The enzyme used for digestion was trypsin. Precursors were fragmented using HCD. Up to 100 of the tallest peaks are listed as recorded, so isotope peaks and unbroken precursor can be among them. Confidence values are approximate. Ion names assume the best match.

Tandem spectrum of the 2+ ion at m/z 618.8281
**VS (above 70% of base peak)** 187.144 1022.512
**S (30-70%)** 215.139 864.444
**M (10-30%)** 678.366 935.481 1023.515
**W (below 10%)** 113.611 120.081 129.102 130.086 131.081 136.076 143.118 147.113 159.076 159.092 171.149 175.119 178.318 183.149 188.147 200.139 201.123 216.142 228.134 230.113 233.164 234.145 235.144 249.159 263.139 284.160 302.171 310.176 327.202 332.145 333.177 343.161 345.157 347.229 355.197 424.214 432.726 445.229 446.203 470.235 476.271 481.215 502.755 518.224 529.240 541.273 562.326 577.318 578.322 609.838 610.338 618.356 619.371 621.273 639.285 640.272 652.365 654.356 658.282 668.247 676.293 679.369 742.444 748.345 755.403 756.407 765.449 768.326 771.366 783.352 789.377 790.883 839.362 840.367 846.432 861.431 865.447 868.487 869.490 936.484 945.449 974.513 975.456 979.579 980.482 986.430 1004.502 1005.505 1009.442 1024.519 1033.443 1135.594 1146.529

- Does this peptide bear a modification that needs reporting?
  None.

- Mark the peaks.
  147.113 y1 +K; 234.145 y2 +S; 347.229 y3 +L; 476.271 y4 +E; 577.318 y5 +T; 678.366 y6 +T; 864.444 y7 +W; 432.726 y7++; 935.481 y8 +A; 1022.512 y9 +S; 1135.594 y10 +L; 215.139 b2 +TL; 302.171 b3 +S; 129.102 y1-H2O; 130.086 y1-NH3; 846.432 y7-H2O; 424.214 y7-NH3++; 1004.502 y9-H2O; 502.755 y9-H2O++; 284.160 b3-H2O; 355.197 b4-H2O; 541.273 b5-H2O; 187.144 a2; 131.081 SA-CO internal; 159.076 SA internal; 201.123 LS internal; 332.145 TTE internal; 345.157 SAW internal; 445.229 TTEL internal; 446.203 SAWT internal; 518.224 WTTE internal; 159.092 imm W; 188.147 a2 isotope; 216.142 b2 isotope; 578.322 y5 isotope; 679.369 y6 isotope; 865.447 y7 isotope; 936.484 y8 isotope; 1005.505 y9-H2O isotope; 1023.515 y9 isotope; 1024.519 y9 2nd isotope

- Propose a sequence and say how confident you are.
  TLSAWTTELSK (confident)